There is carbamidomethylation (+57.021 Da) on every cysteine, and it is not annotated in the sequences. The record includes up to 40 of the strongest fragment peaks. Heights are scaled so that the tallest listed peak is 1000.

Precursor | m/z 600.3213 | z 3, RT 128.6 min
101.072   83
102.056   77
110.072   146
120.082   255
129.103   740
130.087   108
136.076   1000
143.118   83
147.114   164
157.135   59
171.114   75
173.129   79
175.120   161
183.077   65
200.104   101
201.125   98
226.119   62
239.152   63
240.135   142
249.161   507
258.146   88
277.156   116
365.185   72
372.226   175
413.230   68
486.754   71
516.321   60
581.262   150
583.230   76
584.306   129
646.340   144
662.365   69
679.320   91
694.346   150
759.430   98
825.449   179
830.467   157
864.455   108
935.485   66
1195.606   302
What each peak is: 101.072 -> imm. Q, 102.056 -> imm. E, 129.103 -> y1-H2O, 130.087 -> y1-NH3, 136.076 -> imm. Y, 143.118 -> GI-CO internal, 147.114 -> y1, 171.114 -> GI internal, 173.129 -> LS-CO internal, 200.104 -> AQ internal, 201.125 -> LS internal, 249.161 -> a2, 277.156 -> b2, 365.185 -> y3, 581.262 -> y5, 662.365 -> y12++, 694.346 -> y6, 864.455 -> b7, 935.485 -> b8, 1195.606 -> y11
Candidate: YLAQKPYAGILSESMK, 0.99
Mods: none; Formula: C82H131N19O24S; Precursor error: +4.8 ppm; Share of listed intensity explained: 64%; Backbone bonds with an ion: 9 of 15; From protein: Ectopic P granules protein 5 homolog (EPG5, Q9HCE0); Measured neutral mass: 1797.942 Da; Order not shown by the fragments: Y1-L2, A3-Q4, P6-Y7, G9-I10, S12-E13, S14-M15

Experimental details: The sample was prepared from Homo sapiens. Experimental condition: material: cell line; strain: IOSE397. Enzyme: trypsin. Fragmentation method: HCD.